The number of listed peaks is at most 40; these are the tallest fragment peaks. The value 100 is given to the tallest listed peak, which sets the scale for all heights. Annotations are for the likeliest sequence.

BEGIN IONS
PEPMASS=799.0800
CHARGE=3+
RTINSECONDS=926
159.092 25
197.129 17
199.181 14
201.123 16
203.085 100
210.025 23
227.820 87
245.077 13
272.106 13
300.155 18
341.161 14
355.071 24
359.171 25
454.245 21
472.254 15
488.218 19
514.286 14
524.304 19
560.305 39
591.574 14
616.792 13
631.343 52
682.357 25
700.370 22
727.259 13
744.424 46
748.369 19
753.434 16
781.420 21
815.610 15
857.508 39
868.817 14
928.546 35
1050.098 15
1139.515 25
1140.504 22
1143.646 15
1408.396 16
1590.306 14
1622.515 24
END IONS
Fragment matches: y5 = 560.305, y6 = 631.343, y7 = 744.424, y8 = 857.508, y9 = 928.546, y11 = 1143.646, b3 = 359.171, b4 = 488.218, b6 = 748.369, b9 = 1139.515, b3-H2O = 341.161
Match: QMVELFFDEISQALIAGEQVK, firm
Modified residues: none
Calculated mass: 2394.2141 Da
Precursor mass error: +1.7 ppm
Intensity explained: 33%
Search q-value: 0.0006

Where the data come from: Proteins were digested with trypsin. The instrument was Orbitrap Exploris 240.